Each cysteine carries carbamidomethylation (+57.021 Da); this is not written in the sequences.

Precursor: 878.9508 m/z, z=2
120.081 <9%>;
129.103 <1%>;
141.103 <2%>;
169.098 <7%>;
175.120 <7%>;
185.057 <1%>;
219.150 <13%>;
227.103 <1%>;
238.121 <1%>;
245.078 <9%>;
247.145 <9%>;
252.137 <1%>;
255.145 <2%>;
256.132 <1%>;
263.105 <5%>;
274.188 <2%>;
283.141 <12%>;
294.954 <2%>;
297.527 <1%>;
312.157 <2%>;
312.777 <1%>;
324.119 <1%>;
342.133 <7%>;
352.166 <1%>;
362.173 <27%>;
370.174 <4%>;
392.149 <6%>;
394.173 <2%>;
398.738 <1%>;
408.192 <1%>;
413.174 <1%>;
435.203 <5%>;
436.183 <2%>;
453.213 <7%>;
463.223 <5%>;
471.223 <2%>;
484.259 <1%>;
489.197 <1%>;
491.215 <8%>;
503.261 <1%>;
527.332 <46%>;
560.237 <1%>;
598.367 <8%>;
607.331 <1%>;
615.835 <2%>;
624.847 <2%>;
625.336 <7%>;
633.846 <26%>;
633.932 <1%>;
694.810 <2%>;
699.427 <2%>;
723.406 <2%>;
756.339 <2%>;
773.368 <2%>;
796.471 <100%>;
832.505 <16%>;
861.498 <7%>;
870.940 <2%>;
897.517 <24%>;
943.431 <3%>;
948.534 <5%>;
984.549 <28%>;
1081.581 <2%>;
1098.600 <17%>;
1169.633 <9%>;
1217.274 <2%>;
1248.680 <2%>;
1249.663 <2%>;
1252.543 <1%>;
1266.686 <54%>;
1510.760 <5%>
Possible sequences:
1. VFDEPANSTPTAPGVVR | 0.99
PTMs: none
Monoisotopic mass: 1755.8792 Da
Matched intensity: 84%
Bond coverage: 12 of 16
Protein match: Serine/threonine-protein phosphatase 6 regulatory subunit 2 (PPP6R2, O75170)
Organism: Homo sapiens
Precursor neutral mass: 1755.887 Da
Fragment matches: 120.08 [imm F]; 141.10 [internal-PA-CO]; 169.10 [internal-PA]; 175.12 [y1]; 219.15 [a2]; 227.10 [internal-EP]; 245.08 [internal-DE]; 247.15 [b2]; 263.11 [internal-FD]; 274.19 [y2]; 283.14 [internal-PAN]; 324.12 [internal-DEP-H2O]; 342.13 [internal-DEP]; 362.17 [b3]; 370.17 [internal-PANS]; 392.15 [internal-FDE]; 398.74 [y8^2+]; 463.22 [a4]; 471.22 [internal-PANST]; 489.20 [internal-FDEP]; 491.22 [b4]; 527.33 [y5]; 598.37 [y6]; 624.85 [y13-H2O^2+]; 625.34 [y13-NH3^2+]; 633.85 [y13^2+]; 796.47 [y8]; 897.52 [y9]; 984.55 [y10]; 1098.60 [y11]; 1169.63 [y12]; 1248.68 [y13-H2O]; 1249.66 [y13-NH3]; 1266.69 [y13]; 1510.76 [y15]

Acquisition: In terms of species, the sample is from Homo sapiens. The data were collected using HCD fragmentation.